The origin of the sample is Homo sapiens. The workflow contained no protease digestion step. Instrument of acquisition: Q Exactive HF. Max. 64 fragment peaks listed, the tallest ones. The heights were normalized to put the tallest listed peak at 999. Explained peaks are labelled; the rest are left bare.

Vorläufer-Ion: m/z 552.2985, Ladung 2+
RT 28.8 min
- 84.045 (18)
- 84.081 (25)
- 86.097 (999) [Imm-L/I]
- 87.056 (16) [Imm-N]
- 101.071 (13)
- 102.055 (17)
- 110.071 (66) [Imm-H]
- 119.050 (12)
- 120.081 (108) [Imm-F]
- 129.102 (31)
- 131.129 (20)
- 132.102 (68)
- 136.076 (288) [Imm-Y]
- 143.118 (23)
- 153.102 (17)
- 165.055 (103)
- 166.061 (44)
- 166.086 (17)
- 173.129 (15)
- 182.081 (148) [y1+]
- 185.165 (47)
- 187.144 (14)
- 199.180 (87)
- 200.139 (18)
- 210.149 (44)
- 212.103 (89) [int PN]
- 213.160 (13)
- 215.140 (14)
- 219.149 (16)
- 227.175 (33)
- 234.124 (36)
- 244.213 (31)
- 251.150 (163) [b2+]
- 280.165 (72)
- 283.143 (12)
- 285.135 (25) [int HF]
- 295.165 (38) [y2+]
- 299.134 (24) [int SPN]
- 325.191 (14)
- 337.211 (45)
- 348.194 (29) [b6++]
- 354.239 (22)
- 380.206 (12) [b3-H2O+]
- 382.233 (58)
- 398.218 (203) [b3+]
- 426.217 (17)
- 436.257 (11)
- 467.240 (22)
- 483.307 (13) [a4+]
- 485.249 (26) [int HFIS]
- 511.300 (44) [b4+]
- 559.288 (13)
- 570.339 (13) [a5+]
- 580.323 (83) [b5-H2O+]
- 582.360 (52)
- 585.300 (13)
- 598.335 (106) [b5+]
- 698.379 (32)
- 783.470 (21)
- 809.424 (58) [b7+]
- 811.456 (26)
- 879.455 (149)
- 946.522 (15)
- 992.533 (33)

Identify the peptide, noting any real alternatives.
IHFISPNIY
Chance of being right: 0.99
Next best: none

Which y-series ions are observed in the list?
y1 and y2.

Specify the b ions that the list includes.
b2, b3, b4, b5, b6 and b7.

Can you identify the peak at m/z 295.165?
That peak, m/z 295.165, is y2+: the last 2 residues (IY), charge 1+.